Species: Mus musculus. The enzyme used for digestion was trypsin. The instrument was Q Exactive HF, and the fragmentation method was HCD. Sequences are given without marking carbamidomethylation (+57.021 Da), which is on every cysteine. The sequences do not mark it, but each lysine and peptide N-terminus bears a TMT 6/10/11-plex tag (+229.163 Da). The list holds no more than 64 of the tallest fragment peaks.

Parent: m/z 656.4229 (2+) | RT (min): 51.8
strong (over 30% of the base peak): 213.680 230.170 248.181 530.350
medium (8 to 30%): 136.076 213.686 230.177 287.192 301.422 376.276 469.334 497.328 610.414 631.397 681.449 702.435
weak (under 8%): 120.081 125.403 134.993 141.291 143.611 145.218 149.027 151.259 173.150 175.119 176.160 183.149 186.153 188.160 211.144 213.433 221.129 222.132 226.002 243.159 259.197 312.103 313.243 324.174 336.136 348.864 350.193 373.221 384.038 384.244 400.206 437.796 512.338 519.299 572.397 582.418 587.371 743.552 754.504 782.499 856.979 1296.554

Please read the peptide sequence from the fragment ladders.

Precursor (2+) at m/z 656.4229: neutral mass 1310.831 Da.

y series read C-terminus first; origin at water plus a proton (19.018):
y1 376.276: +357.258 = K(+229.16)
y3 530.350: +154.074 = possibly G + P (order not shown)
y4 631.397: +101.047 = T
y5 702.435: +71.038 = A
From: last y ion; to: whole peptide (MH+); difference: 609.40 = an unassigned stretch

From the N-terminus, the b series, with one proton (1.007) as its origin:
b1 287.192: +286.185 = G with the terminal +229.16
b2 384.244: +97.052 = P
b3 497.328: +113.084 = L/I
b4 610.414: +113.086 = L/I
b5 681.449: +71.035 = A
b6 782.499: +101.050 = T
Subtracting water and the last b ion from MH+: 511.33 = an unassigned stretch

Reading, N- to C-terminus: GPLLAT<154.074>K (unresolved stretches are given as masses). I and L are not distinguished.

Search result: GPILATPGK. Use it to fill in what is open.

PG weighs 154.074, for the gap of 154.074.
Peptide mass: 1310.833 Da (calculated).

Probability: 0.99
Marked peaks:
230.170 → intact tag
259.197 → a1
287.192 → b1
376.276 → y1
384.244 → b2
469.334 → a3
497.328 → b3
512.338 → y3-H2O
530.350 → y3
582.418 → a4
610.414 → b4
631.397 → y4
681.449 → b5
702.435 → y5
754.504 → a6
782.499 → b6